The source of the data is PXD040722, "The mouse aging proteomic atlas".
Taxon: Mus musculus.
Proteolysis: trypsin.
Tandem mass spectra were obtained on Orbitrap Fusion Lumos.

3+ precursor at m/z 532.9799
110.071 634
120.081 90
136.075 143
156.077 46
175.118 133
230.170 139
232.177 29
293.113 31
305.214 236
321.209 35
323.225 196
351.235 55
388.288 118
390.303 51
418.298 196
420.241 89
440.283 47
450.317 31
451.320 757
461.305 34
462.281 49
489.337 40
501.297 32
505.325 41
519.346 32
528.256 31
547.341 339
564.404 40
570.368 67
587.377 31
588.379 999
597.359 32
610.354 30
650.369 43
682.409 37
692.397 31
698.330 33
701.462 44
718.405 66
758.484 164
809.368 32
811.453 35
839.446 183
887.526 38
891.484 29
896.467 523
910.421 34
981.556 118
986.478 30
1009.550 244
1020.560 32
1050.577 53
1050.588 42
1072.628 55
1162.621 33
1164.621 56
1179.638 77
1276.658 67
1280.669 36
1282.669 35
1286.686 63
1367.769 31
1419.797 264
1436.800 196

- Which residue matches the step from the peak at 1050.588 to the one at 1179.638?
  Spacing 129.050 -> glutamate (E), residue mass 129.043.

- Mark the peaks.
  451.320 -> y1+; 588.379 -> y2+; 701.462 -> y3+; 351.235 -> y3++; 758.484 -> y4+; 887.526 -> y5+; 1050.588 -> y6+; 1179.638 -> y7+; 418.298 -> b1+; 547.341 -> b2+; 839.446 -> b4+; 896.467 -> b5+; 1009.550 -> b6+; 570.368 -> y2-H2O+; 692.397 -> b3-H2O+; 390.303 -> a1+; 519.346 -> a2+; 682.409 -> a3+; 811.453 -> a4+; 981.556 -> a6+; 293.113 -> internal EY; 110.071 -> imm(H); 136.075 -> imm(Y); 305.214 -> tag ion

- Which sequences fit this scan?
  - [+304.2071]-LEYEGLHK[+304.2071], probability 0.99

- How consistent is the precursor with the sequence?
  By calculation the m/z is 532.9796, which means an error of +0.6 ppm.

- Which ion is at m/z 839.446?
  The peak at m/z 839.446 is the ion b4+, which here means the first 4 residues (LEYE), charge 1+.

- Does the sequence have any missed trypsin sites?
  No missed cleavages.

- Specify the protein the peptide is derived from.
  E3 ubiquitin-protein ligase MYCBP2 (Mycbp2, Q7TPH6), residues 4580 to 4587.